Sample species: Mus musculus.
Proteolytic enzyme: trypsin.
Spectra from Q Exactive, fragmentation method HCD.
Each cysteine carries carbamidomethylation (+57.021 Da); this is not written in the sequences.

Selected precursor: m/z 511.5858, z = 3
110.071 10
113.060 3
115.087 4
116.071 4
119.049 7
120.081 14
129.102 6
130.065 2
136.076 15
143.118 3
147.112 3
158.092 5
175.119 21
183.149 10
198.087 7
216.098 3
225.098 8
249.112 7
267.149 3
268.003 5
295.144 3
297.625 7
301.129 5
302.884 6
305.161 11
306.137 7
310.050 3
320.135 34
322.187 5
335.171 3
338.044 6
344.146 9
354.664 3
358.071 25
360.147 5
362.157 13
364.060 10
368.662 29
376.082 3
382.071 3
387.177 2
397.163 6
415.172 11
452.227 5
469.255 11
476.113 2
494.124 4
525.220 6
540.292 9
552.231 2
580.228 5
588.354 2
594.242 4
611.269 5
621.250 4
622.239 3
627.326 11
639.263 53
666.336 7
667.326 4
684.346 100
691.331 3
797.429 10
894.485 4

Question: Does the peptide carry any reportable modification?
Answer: Modifications to report: none.

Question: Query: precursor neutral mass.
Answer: The expression (m/z − 1.00728) × 3 evaluates to 1531.736 Da.

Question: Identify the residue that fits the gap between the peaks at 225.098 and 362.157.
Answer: Subtraction gives 137.059, which matches the residue mass of histidine (H) (137.059).

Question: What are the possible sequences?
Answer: SHHYNPLGSAFFR (prob. 0.99)

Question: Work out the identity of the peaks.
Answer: [(684.346, "y(6)+"), (639.263, "b(5)+"), (320.135, "b(5)++"), (368.662, "b(6)++"), (175.119, "y(1)+"), (136.076, "Imm-Y"), (120.081, "Imm-F"), (362.157, "b(3)+"), (469.255, "y(3)+"), (305.161, "y(2)-NH3+"), (415.172, "internal-HYN"), (627.326, "y(5)+"), (110.071, "Imm-H"), (797.429, "y(7)+"), (540.292, "y(4)+"), (344.146, "b(3)-H2O+"), (225.098, "b(2)+"), (198.087, "internal-GSA-H2O"), (666.336, "y(6)-H2O+"), (525.220, "b(4)+"), (452.227, "y(3)-NH3+"), (360.147, "b(6)-NH3++"), (322.187, "y(2)+"), (611.269, "a(5)+"), (158.092, "y(1)-NH3+"), (301.129, "internal-HY"), (894.485, "y(8)+"), (667.326, "y(6)-NH3+"), (621.250, "b(5)-H2O+"), (622.239, "b(5)-NH3+"), (295.144, "internal-FF"), (216.098, "internal-GSA"), (267.149, "internal-FF-CO"), (552.231, "internal-HHYN")]